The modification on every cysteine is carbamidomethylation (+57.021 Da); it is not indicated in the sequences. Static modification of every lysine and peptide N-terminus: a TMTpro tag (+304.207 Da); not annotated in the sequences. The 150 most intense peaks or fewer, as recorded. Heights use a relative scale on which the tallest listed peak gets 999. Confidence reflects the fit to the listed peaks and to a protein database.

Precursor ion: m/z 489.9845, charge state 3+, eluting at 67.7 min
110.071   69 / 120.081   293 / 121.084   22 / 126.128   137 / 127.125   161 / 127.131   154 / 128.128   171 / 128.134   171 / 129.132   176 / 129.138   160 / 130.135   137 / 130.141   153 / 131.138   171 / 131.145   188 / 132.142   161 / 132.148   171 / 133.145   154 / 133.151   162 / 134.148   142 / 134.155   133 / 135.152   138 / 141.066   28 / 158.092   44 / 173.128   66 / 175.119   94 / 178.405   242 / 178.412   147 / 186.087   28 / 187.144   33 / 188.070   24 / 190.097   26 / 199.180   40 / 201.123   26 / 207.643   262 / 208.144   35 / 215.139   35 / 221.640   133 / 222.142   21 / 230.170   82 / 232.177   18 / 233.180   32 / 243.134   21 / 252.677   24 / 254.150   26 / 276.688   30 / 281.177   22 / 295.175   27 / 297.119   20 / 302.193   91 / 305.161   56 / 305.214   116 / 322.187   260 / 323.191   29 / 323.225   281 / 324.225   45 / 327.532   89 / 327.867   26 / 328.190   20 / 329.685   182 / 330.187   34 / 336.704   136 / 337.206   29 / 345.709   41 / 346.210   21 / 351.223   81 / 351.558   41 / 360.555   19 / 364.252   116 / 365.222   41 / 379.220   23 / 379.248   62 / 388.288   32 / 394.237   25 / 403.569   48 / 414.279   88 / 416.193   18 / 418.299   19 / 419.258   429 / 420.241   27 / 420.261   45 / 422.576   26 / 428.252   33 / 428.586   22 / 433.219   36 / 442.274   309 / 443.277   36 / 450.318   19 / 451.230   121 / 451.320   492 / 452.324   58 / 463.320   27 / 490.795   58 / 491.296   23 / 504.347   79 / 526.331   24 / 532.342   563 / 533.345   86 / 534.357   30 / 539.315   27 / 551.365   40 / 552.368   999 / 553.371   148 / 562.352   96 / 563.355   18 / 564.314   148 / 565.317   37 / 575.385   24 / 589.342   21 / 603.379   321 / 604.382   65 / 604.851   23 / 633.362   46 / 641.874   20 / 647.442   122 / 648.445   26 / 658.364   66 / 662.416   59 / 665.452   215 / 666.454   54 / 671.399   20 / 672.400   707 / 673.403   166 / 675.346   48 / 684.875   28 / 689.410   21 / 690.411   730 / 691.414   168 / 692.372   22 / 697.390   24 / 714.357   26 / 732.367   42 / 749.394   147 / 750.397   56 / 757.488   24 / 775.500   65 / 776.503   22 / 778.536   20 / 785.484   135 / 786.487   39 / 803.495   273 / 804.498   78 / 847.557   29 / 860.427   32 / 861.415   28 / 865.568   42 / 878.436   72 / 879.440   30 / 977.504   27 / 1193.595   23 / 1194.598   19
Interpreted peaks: reporter ion = 126.13; reporter ion = 127.13; reporter ion = 127.13; reporter ion = 128.13; reporter ion = 128.13; reporter ion = 129.13; reporter ion = 129.14; reporter ion = 130.14; reporter ion = 130.14; reporter ion = 131.14; reporter ion = 131.15; reporter ion = 132.14; reporter ion = 132.15; reporter ion = 133.15; reporter ion = 133.15; reporter ion = 134.15; reporter ion = 134.16; reporter ion = 135.15; internal-SL-CO = 173.13; internal-LT-CO = 187.14; internal-SL = 201.12; internal-LT = 215.14; y2²⁺ = 276.69; tag ion = 305.21; b1 = 419.26; b1 iso1 = 420.26; y1 = 451.32; y1 iso1 = 452.32; a2 = 504.35; b2 = 532.34; b2 iso1 = 533.35; y2-H2O = 534.36; y2 = 552.37; y2 iso1 = 553.37; a3 = 575.39; b3 = 603.38; b3 iso1 = 604.38; y3-H2O = 647.44; y3-H2O iso1 = 648.45; a4 = 662.42; y3 = 665.45; y3 iso1 = 666.45; b4-H2O = 672.40; b4-H2O iso1 = 673.40; b4 = 690.41; b4 iso1 = 691.41; a5 = 775.50; a5 iso1 = 776.50; y4 = 778.54; b5-H2O = 785.48; b5-H2O iso1 = 786.49; b5 = 803.50; b5 iso1 = 804.50; y5-H2O = 847.56; y5 = 865.57
Peptide: NIASLLTK
Confidence in the match: confident, 99%
Lower-ranked matches: nothing close
Modifications: only the fixed ones; Molecular formula: C54[13C]14H120N12[15N]4O18; Calculated monoisotopic mass: 1466.9318 Da; Error: -0.1 ppm; Intensity explained: 62%; Protein: tRNA (guanine(6)-N(2))-methyltransferase THUMP3 (THUMPD3, Q9BV44); Measured neutral mass: 1466.932 Da; Stretches of unproven order: none

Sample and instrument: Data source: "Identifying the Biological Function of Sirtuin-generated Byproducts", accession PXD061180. Origin (species): Homo sapiens. The sample: strain: HCT116; material: cell lysate; extract: soluble fraction after 48-58 °C heat gradient; multiplexed treatments: water control, O-acetyl-ADP-ribose, ADP-ribose, nicotinamide, NAD, AMP (1 mM each). Protease used: trypsin. Instrument and fragmentation method: Orbitrap Fusion Lumos, HCD.